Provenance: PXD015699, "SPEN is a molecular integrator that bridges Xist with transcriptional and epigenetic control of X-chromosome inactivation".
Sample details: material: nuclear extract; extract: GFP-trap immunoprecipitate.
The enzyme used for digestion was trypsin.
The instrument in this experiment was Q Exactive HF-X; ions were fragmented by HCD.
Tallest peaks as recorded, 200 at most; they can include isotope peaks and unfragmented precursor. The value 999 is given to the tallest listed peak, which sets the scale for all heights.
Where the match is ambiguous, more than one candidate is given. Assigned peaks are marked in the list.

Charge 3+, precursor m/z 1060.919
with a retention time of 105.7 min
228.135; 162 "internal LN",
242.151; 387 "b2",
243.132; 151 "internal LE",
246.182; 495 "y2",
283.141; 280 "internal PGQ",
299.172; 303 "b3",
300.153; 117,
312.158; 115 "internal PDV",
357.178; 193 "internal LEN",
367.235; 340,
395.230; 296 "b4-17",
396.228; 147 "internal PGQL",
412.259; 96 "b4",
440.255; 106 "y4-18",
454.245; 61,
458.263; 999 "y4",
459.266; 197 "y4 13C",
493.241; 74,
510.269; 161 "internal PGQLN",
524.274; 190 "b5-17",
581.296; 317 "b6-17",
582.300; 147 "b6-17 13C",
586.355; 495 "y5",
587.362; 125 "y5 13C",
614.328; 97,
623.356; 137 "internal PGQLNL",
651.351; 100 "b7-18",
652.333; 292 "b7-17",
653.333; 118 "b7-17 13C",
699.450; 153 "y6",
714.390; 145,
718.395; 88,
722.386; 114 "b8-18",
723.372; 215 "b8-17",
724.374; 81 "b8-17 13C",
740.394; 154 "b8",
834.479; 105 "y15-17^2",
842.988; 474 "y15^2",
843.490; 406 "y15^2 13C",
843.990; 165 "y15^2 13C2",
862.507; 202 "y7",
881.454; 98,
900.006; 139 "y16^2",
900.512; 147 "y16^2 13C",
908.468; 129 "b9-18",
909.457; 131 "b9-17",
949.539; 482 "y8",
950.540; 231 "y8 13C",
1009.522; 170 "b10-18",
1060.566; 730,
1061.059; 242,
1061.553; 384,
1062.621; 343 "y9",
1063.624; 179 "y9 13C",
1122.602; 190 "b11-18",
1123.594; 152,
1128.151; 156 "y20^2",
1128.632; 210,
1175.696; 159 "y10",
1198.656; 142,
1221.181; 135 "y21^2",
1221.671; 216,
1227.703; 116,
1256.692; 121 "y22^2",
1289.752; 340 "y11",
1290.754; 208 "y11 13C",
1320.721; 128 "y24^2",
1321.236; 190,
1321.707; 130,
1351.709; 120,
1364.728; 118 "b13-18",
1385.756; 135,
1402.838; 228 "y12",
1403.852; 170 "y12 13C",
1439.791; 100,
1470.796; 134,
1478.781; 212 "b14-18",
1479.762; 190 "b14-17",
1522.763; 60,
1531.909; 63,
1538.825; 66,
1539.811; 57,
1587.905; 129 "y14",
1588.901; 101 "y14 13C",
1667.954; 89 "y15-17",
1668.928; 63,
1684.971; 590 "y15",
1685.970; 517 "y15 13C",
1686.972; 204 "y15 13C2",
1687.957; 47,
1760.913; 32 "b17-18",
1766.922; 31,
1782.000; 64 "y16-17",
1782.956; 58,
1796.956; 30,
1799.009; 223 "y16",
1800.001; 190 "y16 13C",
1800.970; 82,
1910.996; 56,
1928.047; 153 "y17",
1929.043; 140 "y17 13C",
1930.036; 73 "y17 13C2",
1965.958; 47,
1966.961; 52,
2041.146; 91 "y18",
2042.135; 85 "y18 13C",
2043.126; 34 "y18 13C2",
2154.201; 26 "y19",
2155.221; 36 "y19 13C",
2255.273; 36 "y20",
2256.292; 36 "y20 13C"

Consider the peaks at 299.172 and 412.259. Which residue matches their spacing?
Gap of 113.087 observed, consistent with residue mass 113.084 for leucine or isoleucine (L/I).

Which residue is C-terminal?
Lysine (K)

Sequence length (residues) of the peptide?
Length: 29 residues.

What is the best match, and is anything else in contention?
- QLGLEGAAWTLLENPGQLNLLSYIKPDVK 99%

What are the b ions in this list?
b2, b3, b4 and b8.

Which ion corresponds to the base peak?
m/z 458.263 represents y4, namely the last 4 residues (PDVK), charge 1+.

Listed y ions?
y2, y4, y5, y6, y7, y8, y9, y10, y11, y12, y14, y15, y16, y17, y18, y19, y20, y21, y22 and y24.